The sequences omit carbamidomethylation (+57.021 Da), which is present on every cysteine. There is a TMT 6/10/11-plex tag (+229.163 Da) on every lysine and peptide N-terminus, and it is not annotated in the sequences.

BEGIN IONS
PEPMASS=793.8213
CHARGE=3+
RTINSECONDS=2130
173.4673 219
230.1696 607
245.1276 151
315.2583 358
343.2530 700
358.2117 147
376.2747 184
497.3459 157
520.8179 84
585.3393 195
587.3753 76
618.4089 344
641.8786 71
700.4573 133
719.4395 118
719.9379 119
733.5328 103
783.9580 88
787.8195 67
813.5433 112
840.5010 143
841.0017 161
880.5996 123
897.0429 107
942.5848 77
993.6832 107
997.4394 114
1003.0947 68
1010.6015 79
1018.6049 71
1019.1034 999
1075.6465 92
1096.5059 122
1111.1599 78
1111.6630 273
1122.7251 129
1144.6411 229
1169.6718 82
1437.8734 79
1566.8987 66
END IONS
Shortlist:
#1 LPFLLESDIELFKK: almost certain, 99%
PTMs: only the fixed ones; Calculated monoisotopic mass: 2378.4434 Da; Bond coverage: 11 of 13; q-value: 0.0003; Measured neutral mass: 2378.442 Da; Stretches of unproven order: P2-F3, S7-D8
Marked peaks:
- 230.1696: cleaved tag
- 245.1276: internal-PF
- 315.2583: a1
- 343.2530: b1
- 358.2117: internal-PFL
- 376.2747: y1
- 497.3459: y4^2+
- 587.3753: b3
- 618.4089: y6^2+
- 700.4573: b4
- 719.4395: y8^2+
- 719.9379: y8^2+ isotope
- 733.5328: y2
- 783.9580: y9^2+
- 787.8195: precursor-H2O^3+
- 813.5433: b5
- 840.5010: y10^2+
- 841.0017: y10^2+ isotope
- 880.5996: y3
- 897.0429: y11^2+
- 942.5848: b6
- 993.6832: y4
- 1019.1034: y13^2+
- 1122.7251: y5
- 1144.6411: b8
- 1437.8734: y8
- 1566.8987: y9

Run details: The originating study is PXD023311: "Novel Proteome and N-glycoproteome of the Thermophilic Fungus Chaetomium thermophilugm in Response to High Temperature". The biological material was derived from Thermochaetoides thermophila. The sample: strain: CGMCC 3.17990; material: mycelium; medium: CCM medium; time: 3 days growth; temperature: 30, 50 and 55 °C mixed in one TMT set; fraction: 18. Protein digestion was performed with trypsin. The fragmentation method was HCD, and the measurements were made on Q Exactive Plus.